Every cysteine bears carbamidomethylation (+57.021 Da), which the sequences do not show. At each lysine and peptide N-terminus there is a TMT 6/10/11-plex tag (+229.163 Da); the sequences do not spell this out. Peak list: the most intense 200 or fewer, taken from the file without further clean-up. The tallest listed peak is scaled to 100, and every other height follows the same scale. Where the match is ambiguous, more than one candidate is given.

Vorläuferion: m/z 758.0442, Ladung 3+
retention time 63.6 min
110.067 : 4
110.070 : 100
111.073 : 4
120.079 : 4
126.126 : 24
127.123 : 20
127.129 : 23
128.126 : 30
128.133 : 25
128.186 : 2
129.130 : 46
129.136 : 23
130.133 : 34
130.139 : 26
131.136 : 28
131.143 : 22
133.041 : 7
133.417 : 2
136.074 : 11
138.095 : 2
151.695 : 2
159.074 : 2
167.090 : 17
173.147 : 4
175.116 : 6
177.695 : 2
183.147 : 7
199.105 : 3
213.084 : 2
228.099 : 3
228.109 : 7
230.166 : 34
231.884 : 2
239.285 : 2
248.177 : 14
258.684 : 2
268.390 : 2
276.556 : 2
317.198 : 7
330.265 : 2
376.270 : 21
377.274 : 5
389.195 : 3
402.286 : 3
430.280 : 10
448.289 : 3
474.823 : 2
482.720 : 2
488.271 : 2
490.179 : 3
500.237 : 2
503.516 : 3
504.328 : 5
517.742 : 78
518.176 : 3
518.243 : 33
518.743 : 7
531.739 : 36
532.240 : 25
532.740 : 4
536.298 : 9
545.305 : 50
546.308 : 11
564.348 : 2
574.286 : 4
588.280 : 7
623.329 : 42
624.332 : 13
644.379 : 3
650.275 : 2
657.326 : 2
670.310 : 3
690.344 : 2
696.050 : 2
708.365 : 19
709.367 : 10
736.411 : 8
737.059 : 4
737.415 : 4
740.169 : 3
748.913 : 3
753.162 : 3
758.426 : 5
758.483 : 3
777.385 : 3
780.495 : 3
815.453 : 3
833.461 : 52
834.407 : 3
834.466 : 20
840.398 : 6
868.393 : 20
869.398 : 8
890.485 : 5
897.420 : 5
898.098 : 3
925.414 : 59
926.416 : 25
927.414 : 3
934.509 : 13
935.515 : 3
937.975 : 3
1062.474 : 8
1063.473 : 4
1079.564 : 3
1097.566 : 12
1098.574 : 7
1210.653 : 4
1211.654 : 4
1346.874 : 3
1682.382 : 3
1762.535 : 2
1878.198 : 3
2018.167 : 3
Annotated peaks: 110.070 H immonium, 111.073 H immonium isotope, 126.126 reporter, 127.123 reporter, 127.129 reporter, 128.126 reporter, 128.133 reporter, 129.130 reporter, 129.136 reporter, 130.133 reporter, 130.139 reporter, 131.136 reporter, 131.143 reporter, 133.041 C(cam) immonium, 136.074 Y immonium, 199.105 int(TP), 230.166 whole tag, 317.198 b1, 376.270 y1, 377.274 y1 isotope, 402.286 a2, 430.280 b2, 518.176 int(YCGH), 531.739 b7^2+, 532.240 b7^2+ isotope, 532.740 b7^2+ 2nd isotope, 536.298 y2, 545.305 b3, 546.308 b3 isotope, 588.280 b8^2+, 623.329 y3, 624.332 y3 isotope, 708.365 b4, 709.367 b4 isotope, 736.411 y4, 737.415 y4 isotope, 815.453 y5-H2O, 833.461 y5, 834.466 y5 isotope, 840.398 a5, 868.393 b5, 869.398 b5 isotope, 897.420 a6, 925.414 b6, 926.416 b6 isotope, 927.414 b6 2nd isotope, 934.509 y6, 935.515 y6 isotope, 1062.474 b7, 1063.473 b7 isotope, 1079.564 y7-H2O, 1097.566 y7, 1098.574 y7 isotope, 1210.653 y8, 1211.654 y8 isotope
Rank 1: SLN(+0.98)YCGHIYTPISCK (99%)
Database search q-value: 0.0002; Protein match: Ubiquitin carboxyl-terminal hydrolase 7 (Usp7, Q6A4J8); Taxon: Mus musculus

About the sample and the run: The sample derives from Mus musculus. Recorded for this sample: run type: fraction series; material: striatum; mixed conditions: vehicle + L-dopa and sitagliptin + L-dopa; fraction: fraction 09. The peptides come from proteins digested with trypsin. The instrument in this experiment was Orbitrap Exploris 240; ions were fragmented by HCD.